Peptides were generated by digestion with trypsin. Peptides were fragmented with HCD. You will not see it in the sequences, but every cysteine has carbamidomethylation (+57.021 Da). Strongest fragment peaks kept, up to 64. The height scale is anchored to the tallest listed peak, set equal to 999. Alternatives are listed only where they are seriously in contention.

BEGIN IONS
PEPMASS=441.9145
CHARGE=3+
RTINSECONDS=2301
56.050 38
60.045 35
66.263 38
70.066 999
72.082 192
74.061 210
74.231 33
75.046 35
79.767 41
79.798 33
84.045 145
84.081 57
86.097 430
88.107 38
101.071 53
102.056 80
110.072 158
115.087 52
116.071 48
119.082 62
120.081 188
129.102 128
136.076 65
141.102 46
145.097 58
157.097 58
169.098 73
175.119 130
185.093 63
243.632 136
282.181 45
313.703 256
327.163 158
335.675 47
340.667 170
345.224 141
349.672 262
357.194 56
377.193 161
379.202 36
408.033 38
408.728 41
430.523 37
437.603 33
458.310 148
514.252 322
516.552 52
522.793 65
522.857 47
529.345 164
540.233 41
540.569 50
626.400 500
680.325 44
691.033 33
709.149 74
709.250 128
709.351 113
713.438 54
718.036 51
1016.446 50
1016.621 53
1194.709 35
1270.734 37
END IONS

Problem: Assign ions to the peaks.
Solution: 175.12 [y1 +R]; 345.22 [y3 +VA]; 458.31 [y4 +I]; 529.35 [y5 +A]; 626.40 [y6 +P]; 313.70 [y6++]; 377.19 [b3 +GYR]; 514.25 [b4 +H]; 349.67 [b6++ +PS]; 680.33 [b6-H2O]; 340.67 [b6-H2O++]; 141.10 [internal PA-CO]; 157.10 [internal PS-CO]; 169.10 [internal PA]; 185.09 [internal PS]; 282.18 [internal PAI]; 60.05 [S immonium]; 70.07 [P immonium]; 72.08 [V immonium]; 86.10 [L/I immonium]; 110.07 [H immonium]; 136.08 [Y immonium]

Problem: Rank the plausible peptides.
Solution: GYRHPSPAIVAR
Estimated probability: 0.99

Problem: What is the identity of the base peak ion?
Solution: The peak at m/z 70.066 comes from P immonium, that is, the immonium ion of proline.

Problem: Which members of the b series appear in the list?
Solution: b3, b4 and b6.